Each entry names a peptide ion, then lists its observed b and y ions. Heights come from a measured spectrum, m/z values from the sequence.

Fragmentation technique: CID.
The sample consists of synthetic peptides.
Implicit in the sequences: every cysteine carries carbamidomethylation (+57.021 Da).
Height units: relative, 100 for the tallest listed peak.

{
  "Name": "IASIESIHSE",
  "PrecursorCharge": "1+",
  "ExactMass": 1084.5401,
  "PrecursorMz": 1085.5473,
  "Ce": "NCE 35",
  "masses": [372.151,385.245,485.235,514.287,572.267,601.319,701.310,714.403,814.394,851.462,901.426,938.494,972.463],
  "heights": [33,2,7,2,18,7,18,8,6,100,28,69,2],
  "ann": ["y3","b4","y4","b5","y5","b6","y6","b7","y7","b8","y8","b9","y9"]
}

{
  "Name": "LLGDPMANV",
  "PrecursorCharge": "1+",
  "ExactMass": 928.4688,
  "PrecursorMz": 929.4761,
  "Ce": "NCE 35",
  "masses": [303.166,399.224,496.277,531.260,627.317,646.286,698.354,703.308,812.397,816.392],
  "heights": [1,4,5,100,30,6,81,15,60,4],
  "ann": ["y3","b4","b5","y5","b6","y6","b7","y7","b8","y8"]
}

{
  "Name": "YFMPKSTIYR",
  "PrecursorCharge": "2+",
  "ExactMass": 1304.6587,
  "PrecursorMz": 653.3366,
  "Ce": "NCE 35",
  "masses": [311.139,384.224,432.751,442.180,451.266,498.271,552.314,566.281,571.805,639.346,767.441,864.494,995.534,1131.554],
  "heights": [33,7,20,4,2,47,4,2,9,19,5,100,17,2],
  "ann": ["b2","y6++","y7++","b3","y3","y8++","y4","b9++","y9++","y5","y6","y7","y8","b9"]
}

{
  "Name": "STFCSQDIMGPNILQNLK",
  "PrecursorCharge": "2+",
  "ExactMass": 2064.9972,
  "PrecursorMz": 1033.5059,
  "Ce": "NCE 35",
  "masses": [374.240,496.186,502.298,615.382,678.371,711.277,728.466,785.917,826.304,842.509,865.932,939.562,989.990,996.584,1070.428,1127.624,1240.708,1338.545,1355.735,1451.629,1483.794,1564.713,1570.826,1692.772,1806.815,1919.899],
  "heights": [3,2,8,16,1,3,3,1,8,2,4,55,2,100,18,62,8,2,10,10,2,6,4,5,2,2],
  "ann": ["y3","b4","y4","y5","y12++","b6","y6","y14++","b7","y7","y15++","y8","y17++","y9","b9","y10","y11","b12","y12","b13","y13","b14","y14","b15","b16","b17"]
}